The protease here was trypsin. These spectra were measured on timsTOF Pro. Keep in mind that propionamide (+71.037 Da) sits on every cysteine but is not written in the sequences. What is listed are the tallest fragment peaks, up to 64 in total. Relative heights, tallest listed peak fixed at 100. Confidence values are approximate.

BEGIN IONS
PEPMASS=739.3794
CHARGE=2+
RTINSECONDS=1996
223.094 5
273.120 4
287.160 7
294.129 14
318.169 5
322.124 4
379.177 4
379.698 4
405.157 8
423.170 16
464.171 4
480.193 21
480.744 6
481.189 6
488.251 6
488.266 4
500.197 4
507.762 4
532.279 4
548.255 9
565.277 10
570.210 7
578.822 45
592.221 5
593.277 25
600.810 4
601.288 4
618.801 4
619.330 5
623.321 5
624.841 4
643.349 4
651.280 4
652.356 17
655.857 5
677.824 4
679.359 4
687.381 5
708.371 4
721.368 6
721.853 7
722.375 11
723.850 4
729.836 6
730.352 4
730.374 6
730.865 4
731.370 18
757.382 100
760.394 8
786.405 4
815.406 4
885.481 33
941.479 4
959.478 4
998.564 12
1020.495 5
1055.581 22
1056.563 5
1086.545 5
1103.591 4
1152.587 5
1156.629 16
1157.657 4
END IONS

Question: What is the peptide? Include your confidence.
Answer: CFTGLKPEQVER (99%)

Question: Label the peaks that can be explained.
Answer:
757.382	y6
578.822	y10++
885.481	y7
593.277	b5
1055.581	y9
480.193	b4
652.356	y11++
1156.629	y10
423.170	b3
294.129	a2
998.564	y8
565.277	a5
405.157	b3-H2O
721.368	b6
730.374	prec-H2O++
322.124	b2
643.349	y11-H2O++
730.865	prec-NH3++

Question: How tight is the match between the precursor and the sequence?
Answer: +3.2 ppm, based on a calculated m/z of 739.3770.

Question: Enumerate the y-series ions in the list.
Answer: y6, y7, y8, y9, y10 and y11.

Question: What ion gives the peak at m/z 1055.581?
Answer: m/z 1055.581 represents y9, namely the last 9 residues (GLKPEQVER), charge 1+.